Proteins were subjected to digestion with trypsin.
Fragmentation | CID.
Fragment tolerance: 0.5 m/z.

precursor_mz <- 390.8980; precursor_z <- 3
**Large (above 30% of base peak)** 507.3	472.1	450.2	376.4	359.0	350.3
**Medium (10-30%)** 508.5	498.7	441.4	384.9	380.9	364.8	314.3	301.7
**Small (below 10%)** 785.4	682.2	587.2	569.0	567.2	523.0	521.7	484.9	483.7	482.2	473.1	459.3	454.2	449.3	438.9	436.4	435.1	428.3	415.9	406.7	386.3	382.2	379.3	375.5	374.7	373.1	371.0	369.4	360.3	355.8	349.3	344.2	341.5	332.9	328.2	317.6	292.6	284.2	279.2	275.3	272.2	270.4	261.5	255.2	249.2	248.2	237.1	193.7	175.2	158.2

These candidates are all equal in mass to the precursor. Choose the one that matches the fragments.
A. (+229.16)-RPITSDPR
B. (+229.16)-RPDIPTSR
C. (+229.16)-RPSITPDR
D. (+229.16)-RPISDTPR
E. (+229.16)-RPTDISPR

It's E: (+229.16)-RPTDISPR.

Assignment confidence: 0.99
Explained peaks: 272.2 = y2; 350.3 = b4++; 359.0 = y3; 384.9 = precursor-H2O+++; 406.7 = b5++; 450.2 = b6++; 472.1 = y4; 473.1 = y4 13C; 498.7 = b7++; 587.2 = y5; 785.4 = y7